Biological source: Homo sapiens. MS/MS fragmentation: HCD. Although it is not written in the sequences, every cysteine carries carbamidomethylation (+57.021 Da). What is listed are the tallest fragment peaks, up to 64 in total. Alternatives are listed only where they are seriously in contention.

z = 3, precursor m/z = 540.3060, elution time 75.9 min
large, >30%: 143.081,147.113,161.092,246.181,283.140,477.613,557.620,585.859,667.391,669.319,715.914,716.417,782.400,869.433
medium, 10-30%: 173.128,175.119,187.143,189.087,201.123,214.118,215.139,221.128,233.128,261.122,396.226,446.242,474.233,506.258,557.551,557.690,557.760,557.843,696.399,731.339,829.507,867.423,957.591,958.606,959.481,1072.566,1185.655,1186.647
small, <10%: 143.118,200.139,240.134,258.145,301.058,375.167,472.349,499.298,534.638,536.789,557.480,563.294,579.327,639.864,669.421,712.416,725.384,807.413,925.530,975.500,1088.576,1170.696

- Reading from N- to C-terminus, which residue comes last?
  Lysine, i.e. K.

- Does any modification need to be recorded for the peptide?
  No, none to report.

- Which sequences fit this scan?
  STPYGGVKLEDLIVK
Estimated confidence: 99%

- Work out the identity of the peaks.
  716.417 is y6, 715.914 is y13 2+, 477.613 is y13 3+, 667.391 is y12 2+, 585.859 is y11 2+, 147.113 is y1, 161.092 is a2, 246.181 is y2, 189.087 is b2, 829.507 is y7, 214.118 is int GGV, 474.233 is int PYGGV, 957.591 is y8, 1170.696 is y11, 258.145 is a3, 375.167 is int PYGG, 472.349 is y4